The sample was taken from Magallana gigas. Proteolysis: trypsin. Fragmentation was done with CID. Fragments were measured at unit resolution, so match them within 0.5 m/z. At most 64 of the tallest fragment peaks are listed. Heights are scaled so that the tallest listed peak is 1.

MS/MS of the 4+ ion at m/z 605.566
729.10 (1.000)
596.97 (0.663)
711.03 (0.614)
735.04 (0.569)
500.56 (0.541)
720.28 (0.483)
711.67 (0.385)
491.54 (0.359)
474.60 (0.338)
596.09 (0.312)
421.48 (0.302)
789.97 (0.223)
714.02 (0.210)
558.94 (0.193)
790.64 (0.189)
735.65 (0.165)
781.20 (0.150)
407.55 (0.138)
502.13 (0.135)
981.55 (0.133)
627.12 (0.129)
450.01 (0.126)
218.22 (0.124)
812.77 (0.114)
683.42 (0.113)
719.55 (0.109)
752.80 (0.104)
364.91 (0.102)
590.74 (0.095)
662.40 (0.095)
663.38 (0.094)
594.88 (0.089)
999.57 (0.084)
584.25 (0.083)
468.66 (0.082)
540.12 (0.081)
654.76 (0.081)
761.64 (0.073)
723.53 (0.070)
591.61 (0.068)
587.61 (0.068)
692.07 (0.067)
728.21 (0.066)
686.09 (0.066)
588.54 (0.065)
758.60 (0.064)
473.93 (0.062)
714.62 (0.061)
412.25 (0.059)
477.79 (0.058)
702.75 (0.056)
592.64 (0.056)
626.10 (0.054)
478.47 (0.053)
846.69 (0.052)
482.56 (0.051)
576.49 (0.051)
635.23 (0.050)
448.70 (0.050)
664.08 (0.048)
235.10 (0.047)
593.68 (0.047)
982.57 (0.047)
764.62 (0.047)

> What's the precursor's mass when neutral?
From (m/z − 1.00728) × 4 we get 2418.235 Da.

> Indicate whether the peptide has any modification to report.
No reportable modification.

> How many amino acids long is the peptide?
23 residues in total.

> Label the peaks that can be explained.
y2 (218.22) | y6 (683.42) | y9 (981.55) | y9^2+ (491.54) | y11^2+ (576.49) | y12^2+ (627.12) | y13^2+ (662.40) | y14^2+ (711.03) | y14^3+ (474.60) | y15^2+ (761.64) | y16^2+ (789.97) | y17^2+ (846.69) | b6 (728.21) | b6^2+ (364.91) | b7^2+ (421.48) | b8^2+ (450.01) | b9 (999.57) | b9^2+ (500.56) | b11^2+ (584.25) | b14^2+ (720.28) | b16^2+ (812.77) | b21^3+ (735.04) | y16-18^2+ (781.20) | a2 (235.10)

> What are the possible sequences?
- YVGRDHLGTPATGIGQIHQAEAK (high)